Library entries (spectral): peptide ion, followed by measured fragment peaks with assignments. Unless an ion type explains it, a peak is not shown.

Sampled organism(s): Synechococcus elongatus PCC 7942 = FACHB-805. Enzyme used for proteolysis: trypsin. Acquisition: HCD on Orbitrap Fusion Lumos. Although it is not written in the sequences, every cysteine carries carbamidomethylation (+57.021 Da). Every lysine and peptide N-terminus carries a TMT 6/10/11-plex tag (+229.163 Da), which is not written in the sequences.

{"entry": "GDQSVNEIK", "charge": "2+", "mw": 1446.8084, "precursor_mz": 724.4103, "mzs": [230.17,287.19,376.28,402.22,489.36,530.28,617.31,715.41,732.45,830.42,918.55,959.46,1046.61,1072.55], "intensities": [100.0,5.1,30.0,13.7,6.0,5.0,6.6,7.0,6.8,5.1,3.4,9.9,3.5,3.9], "label": ["cleaved tag","b1","y1","b2","y2","b3","b4","precursor-H2O^2","y4","b6","y6","b7","y7","b8"]}
Probability: 99%

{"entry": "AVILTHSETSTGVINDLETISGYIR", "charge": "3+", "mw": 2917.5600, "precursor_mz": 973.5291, "mzs": [110.07,136.08,175.12,211.12,217.08,225.10,230.08,230.17,239.11,271.18,288.20,301.21,318.13,343.16,354.14,372.28,400.28,423.77,432.78,451.27,455.19,467.29,476.30,485.36,508.29,513.36,531.81,540.82,582.34,591.34,595.32,625.85,626.44,634.86,676.37,685.38,699.50,704.89,708.40,709.48,713.89,727.49,754.42,763.43,809.45,819.97,836.56,846.54,864.55,934.50,938.49,951.58,1051.58,1080.62,1166.61,1263.62,1280.65,1376.71,1393.73,1426.78,1492.80,1549.82,1650.87,1737.90,1738.91,1838.95,1967.98,1968.99], "intensities": [100.0,5.4,21.9,3.3,4.3,6.4,3.5,7.4,5.9,3.4,3.5,9.9,3.4,7.0,4.4,3.3,20.3,9.5,34.4,3.1,4.0,21.7,43.8,4.3,9.9,31.2,32.6,53.3,34.2,40.8,21.5,24.2,44.7,14.1,21.3,6.4,4.5,50.6,11.2,20.9,26.9,76.9,5.0,18.5,27.3,5.2,4.6,3.1,12.9,5.8,24.5,6.3,29.8,4.4,20.4,6.3,52.6,3.3,46.7,3.0,9.5,27.4,15.8,13.3,16.2,12.3,4.2,6.2], "label": ["imm(H)","imm(Y)","y1","internal TH-CO","internal SE","internal HS","internal ND","cleaved tag","internal TH","y2-NH3","y2","b1","internal SET","internal IND","internal HSE","a2","b2","b6-H2O^2","b6^2","y3","internal THSE","b7-H2O^2","b7^2","a3","y4","b3","b8-H2O^2","b8^2","b9-H2O^2","b9^2","y5","b10-H2O^2","b4","b10^2","b11-H2O^2","b11^2","a5","b12-H2O^2","y6","b5-H2O","b12^2","b5","b13-H2O^2","b13^2","y7","b14^2","a6","b6-H2O","b6","b16^2","y8","b7","y9","b8","y10","y11-NH3","y11","y12-NH3","y12","b12","y13","y14","y15","y16","y16 isotope","y17","y18","y18 isotope"]}
Probability: 99%

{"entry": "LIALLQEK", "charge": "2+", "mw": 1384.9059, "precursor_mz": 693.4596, "mzs": [157.13,185.13,227.18,230.17,242.15,298.21,315.26,343.25,376.28,411.30,428.34,456.34,487.31,499.38,505.32,527.38,612.47,615.37,616.35,633.38,640.46,684.46,684.95,725.55,746.46,753.54,853.61,859.55,881.60,913.55,930.58,982.65,1010.65,1043.67], "intensities": [1.1,3.0,1.1,100.0,1.4,4.5,29.7,61.6,26.5,1.1,7.8,33.6,1.4,4.6,16.8,38.3,3.8,1.3,3.4,23.6,31.6,2.5,4.5,2.1,24.3,18.1,1.5,16.7,8.4,1.2,27.3,1.1,5.8,21.6], "label": ["internal IA-CO","internal IA","internal LL","cleaved tag","internal LQ","internal IAL","a1","b1","y1","internal IALL","a2","b2","y2-H2O","a3","y2","b3","a4","y3-H2O","y3-NH3","y3","b4","precursor-H2O^2","precursor-NH3^2","a5","y4","b5","a6","y5","b6","y6-NH3","y6","a7","b7","y7"]}
Probability: 99%